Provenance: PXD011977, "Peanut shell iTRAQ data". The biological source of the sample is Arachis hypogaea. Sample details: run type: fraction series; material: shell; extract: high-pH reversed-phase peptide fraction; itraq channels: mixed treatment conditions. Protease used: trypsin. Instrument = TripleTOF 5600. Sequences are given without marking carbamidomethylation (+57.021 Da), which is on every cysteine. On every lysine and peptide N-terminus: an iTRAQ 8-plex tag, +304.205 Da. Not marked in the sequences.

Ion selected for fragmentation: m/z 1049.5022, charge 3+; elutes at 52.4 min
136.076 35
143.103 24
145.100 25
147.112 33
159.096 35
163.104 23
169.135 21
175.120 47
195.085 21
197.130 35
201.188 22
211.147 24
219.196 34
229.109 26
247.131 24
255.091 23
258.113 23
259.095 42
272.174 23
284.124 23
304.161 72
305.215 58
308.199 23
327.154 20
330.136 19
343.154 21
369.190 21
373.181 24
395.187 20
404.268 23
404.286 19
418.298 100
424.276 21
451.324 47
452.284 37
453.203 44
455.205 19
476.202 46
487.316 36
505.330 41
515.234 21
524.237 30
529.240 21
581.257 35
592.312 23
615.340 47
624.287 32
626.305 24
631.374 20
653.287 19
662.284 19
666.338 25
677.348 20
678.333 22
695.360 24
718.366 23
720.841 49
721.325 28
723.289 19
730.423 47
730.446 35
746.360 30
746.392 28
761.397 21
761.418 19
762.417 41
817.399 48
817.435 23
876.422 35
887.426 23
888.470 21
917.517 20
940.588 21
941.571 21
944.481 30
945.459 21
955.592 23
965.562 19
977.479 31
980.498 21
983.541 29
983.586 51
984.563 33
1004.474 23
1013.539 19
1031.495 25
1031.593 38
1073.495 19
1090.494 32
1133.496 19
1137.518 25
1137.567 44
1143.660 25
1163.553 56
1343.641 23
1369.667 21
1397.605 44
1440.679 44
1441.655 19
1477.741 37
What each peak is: y1 +R = 175.120, y2 +E = 304.161, y4 +GN[+0.9840] = 476.202, y6 +AD = 662.284, y10 = 1133.496, y12 +PI = 1343.641, y13 +P = 1440.679, y13++ = 720.841, b1 +F = 452.284, b2 +Y = 615.340, b3 +M = 746.392, b4 +A = 817.435, b5 +A = 888.470, immonium Y = 136.076
Peptide call: FYMAADSYSGIPVPPITQEIADGN[+0.9840]ER
Reliability: fairly high, 90%
PTMs: deamidation on N24
Elemental formula: C133[13C]7H212N33[15N]O46S
Measured neutral mass: 3145.485 Da
Order not shown by the fragments: D6-V13, P15-I16, T17-I20, A21-D22, G23-N24